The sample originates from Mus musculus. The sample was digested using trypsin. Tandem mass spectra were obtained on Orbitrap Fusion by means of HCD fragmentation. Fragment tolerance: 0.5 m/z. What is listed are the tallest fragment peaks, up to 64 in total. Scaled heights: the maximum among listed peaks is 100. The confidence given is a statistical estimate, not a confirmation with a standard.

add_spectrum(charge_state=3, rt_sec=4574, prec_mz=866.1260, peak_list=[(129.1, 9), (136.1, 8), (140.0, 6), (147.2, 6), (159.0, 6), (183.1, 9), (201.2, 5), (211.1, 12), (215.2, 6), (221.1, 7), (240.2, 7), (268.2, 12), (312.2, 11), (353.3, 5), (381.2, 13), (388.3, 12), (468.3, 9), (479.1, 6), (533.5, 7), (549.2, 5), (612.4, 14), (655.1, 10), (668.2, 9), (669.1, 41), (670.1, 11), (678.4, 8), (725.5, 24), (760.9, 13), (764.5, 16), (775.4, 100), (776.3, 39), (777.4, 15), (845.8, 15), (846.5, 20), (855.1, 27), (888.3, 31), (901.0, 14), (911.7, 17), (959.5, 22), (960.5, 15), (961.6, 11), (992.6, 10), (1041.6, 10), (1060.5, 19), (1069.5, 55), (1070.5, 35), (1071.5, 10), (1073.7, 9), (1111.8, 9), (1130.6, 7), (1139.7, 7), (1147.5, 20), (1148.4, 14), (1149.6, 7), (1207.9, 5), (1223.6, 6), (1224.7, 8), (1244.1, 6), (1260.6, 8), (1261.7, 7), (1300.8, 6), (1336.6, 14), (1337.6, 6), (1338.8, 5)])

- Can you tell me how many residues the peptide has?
  Length: 26 residues.

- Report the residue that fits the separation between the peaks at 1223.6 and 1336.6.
  The distance between the peaks is 113.0, which fits the residue mass of leucine or isoleucine (L/I), 113.1.

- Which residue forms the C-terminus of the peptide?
  The residue is lysine (K).

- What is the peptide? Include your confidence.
  TTDGLRPSQIPGLLSTALPGQDSGSK
P(correct): 0.99

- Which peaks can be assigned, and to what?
  147.2: y1, 775.4: y8, 388.3: y8^2+, 888.3: y9, 959.5: y10, 1060.5: y11, 1147.5: y12, 1260.6: y13, 764.5: y16^2+, 1111.8: y22^2+, 1069.5: b10, 1223.6: b12, 612.4: b12^2+, 1336.6: b13, 669.1: b13^2+, 725.5: b14^2+, 855.1: b17^2+, 911.7: b18^2+, 129.1: y1-H2O, 1130.6: y12-NH3, 845.8: b17-H2O^2+, 1041.6: a10, 678.4: y7 or y14-H2O^2+, 776.3: y8 isotope, 960.5: y10 isotope, 1070.5: b10 isotope, 1148.4: y12 isotope, 1261.7: y13 isotope, 1337.6: b13 isotope

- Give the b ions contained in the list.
  b10, b12, b13, b14, b17 and b18.

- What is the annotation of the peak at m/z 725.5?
  Ion b14^2+ is the peak at m/z 725.5: the first 14 residues (TTDGLRPSQIPGLL), charge 2+.